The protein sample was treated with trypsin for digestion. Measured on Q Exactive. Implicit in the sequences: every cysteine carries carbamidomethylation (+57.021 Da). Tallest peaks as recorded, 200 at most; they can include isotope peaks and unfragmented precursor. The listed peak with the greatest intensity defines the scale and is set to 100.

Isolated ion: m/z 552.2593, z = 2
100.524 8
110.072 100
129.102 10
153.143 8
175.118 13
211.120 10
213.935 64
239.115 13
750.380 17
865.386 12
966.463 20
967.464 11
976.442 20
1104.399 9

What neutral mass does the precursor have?
Using (m/z − 1.00728) × 2, the mass is 1102.504 Da.

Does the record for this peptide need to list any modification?
No.

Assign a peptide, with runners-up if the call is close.
HTDFEEGLR (99%)

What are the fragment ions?
110.072  immonium H
966.463  y8
750.380  y6
239.115  b2
175.118  y1
967.464  y8 isotope
211.120  a2